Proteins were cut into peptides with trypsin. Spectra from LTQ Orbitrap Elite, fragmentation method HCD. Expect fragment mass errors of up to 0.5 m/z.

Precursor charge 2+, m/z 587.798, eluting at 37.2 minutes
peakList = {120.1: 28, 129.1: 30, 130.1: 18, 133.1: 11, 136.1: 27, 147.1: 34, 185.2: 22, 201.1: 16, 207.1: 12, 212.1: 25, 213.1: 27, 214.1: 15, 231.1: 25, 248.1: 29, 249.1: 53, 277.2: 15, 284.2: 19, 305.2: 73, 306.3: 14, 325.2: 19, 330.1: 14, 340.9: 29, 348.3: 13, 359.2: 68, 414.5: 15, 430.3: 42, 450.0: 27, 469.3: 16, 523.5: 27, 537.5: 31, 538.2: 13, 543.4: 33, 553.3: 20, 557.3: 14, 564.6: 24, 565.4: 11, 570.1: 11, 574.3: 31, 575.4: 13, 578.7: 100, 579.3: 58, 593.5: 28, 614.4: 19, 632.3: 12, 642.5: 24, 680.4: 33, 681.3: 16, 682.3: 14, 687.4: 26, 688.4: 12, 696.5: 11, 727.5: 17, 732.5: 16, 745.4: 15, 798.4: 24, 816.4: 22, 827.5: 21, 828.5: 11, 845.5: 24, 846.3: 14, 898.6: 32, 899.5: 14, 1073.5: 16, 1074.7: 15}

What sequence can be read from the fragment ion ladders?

Precursor at m/z 587.798 and 2+, hence neutral mass 1173.581 Da.

The y series goes from the C-terminus, and its starting value is water plus a proton (19.018):
y1 147.1: +128.1 = K/Q
y3 359.2: +212.1 = a gap that fits D + P, or L/I + V (order open)
y4 430.3: +71.1 = A
y5 543.4: +113.1 = L/I
y6 680.4: +137.0 = H
y7 827.5: +147.1 = F
y8 898.6: +71.1 = A
Step from the final y ion to the whole peptide (MH+): 276.0 = a gap that fits E + F, or E + M(+15.99), or L/I + Y (order open)

The b-ion series, read from the N-terminus, with a start of 1.007 (one proton):
b2 277.2: +276.2 = a gap that fits E + F, or E + M(+15.99), or L/I + Y (order open)
b3 348.3: +71.1 = A
b5 632.3: +284.0 = a gap that fits F + H, or H + M(+15.99), or K/Q + R (order open)
b6 745.4: +113.1 = L/I
b7 816.4: +71.0 = A
What is left from the last b ion to MH+ less water: 340.2 = a stretch of undetermined residues

Partial sequence: (276.2 Da)AFHLA(212.1 Da)(K/Q). L is written for L/I.

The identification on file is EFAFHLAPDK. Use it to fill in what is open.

276.2 = EF (calculated 276.111)
212.1 = PD (calculated 212.080)
The whole peptide comes to 1173.582 Da, against 1173.581 measured.

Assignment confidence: firm, 99%
Interpreted peaks: 578.7 is precursor-H2O^2, 359.2 is y3, 249.1 is a2, 430.3 is y4, 147.1 is y1, 543.4 is y5, 680.4 is y6, 898.6 is y8, 129.1 is y1-H2O, 340.9 is y6^2, 120.1 is imm F, 450.0 is y8^2, 523.5 is y9^2, 798.4 is b7-H2O, 816.4 is b7, 827.5 is y7, 614.4 is b5-H2O, 727.5 is b6-H2O, 681.3 is y6 M+1, 277.2 is b2, 414.5 is y7^2, 745.4 is b6, 899.5 is y8 M+1, 330.1 is b3-H2O, 348.3 is b3, 632.3 is b5, 828.5 is y7 M+1